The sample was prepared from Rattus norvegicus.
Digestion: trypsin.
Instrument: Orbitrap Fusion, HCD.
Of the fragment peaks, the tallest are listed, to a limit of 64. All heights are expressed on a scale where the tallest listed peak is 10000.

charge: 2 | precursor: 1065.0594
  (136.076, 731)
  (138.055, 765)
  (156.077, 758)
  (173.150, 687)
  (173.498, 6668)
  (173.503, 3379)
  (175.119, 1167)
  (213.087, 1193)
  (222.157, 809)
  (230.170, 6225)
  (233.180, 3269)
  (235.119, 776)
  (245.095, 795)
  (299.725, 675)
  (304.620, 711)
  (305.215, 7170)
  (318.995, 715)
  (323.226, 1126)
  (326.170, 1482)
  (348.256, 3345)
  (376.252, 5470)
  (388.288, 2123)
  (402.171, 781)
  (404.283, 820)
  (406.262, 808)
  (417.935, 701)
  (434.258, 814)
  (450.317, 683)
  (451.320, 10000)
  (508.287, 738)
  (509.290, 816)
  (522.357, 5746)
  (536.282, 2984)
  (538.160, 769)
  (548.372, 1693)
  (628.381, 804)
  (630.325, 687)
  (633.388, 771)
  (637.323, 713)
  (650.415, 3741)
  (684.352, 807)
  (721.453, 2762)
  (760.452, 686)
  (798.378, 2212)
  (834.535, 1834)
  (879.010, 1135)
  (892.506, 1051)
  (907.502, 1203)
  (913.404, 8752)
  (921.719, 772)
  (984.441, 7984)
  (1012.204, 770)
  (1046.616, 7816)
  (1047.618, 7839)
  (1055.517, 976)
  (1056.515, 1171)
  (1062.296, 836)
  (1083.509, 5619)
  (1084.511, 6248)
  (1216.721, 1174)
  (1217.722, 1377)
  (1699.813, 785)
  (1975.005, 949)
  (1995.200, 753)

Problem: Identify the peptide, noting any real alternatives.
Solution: (tmtpro)-AC(cam)FDDAVPDIAQAK(tmtpro), 99%

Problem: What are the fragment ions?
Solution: 213.087 = int PD, 305.215 = cleaved tag, 326.170 = int PDI, 348.256 = a1+, 376.252 = b1+, 451.320 = y1+, 508.287 = a2+, 522.357 = y2+, 536.282 = b2+, 538.160 = int C(cam)FDD, 633.388 = y3-NH3+, 650.415 = y3+, 721.453 = y4+, 798.378 = b4+, 834.535 = y5+, 913.404 = b5+, 984.441 = b6+, 1046.616 = y7+, 1047.618 = y7+ 13C, 1055.517 = a7+, 1056.515 = a7+ 13C, 1083.509 = b7+, 1084.511 = b7+ 13C, 1216.721 = y9+, 1217.722 = y9+ 13C